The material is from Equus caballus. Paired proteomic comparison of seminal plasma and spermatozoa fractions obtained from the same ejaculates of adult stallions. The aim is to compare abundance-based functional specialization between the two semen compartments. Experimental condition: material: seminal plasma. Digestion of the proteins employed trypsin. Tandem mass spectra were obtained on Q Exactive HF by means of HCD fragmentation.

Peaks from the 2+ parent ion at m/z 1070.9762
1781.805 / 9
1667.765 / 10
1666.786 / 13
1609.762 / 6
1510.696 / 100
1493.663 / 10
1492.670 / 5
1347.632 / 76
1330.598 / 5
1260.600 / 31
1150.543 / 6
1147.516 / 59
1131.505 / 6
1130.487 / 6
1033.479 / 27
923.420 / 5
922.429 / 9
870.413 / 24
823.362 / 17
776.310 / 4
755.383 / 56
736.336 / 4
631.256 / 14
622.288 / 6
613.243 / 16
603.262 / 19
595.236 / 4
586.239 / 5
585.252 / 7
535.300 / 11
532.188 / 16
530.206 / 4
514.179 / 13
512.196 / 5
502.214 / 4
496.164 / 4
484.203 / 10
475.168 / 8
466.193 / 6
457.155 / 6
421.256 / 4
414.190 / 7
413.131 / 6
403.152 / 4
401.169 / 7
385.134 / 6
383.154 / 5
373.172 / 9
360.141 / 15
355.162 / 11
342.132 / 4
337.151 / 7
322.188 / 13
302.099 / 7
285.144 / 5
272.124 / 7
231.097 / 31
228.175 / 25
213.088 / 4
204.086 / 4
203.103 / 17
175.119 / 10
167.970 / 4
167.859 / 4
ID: TEEDGVYSLNYDGYNVFR
Certainty: near certain, 99%
Close rivals: none close
PTMs: none
Chemical formula: C95H133N23O34
Mass error: -0.3 ppm
Explained intensity: 76%
Protein: Major allergen Equ c 1 (Q95182)
Location: 93-110
Explained peaks: 1510.696 (y12+); 1347.632 (y11+); 1147.516 (y9+); 755.383 (y6+); 231.097 (b2+); 1260.600 (y10+); 1033.479 (y8+); 870.413 (y7+); 603.262 (a6+); 203.103 (a2+); 532.188 (b5+); 613.243 (b6-H2O+); 360.141 (b3+); 631.256 (b6+); 1666.786 (y14+); 514.179 (b5-H2O+); 322.188 (y2+); 535.300 (y4+); 1493.663 (y12-NH3+); 175.119 (y1+); 1781.805 (y15+); 475.168 (b4+); 272.124 (internal-DGV); 401.169 (internal-EDGV); 302.099 (internal-EDG); 622.288 (y10-NH3++); 1130.487 (y9-NH3+); 1609.762 (y13+); 457.155 (b4-H2O+); 1330.598 (y11-NH3+); 776.310 (b7-H2O+); 421.256 (y3+); 342.132 (b3-H2O+); 213.088 (b2-H2O+)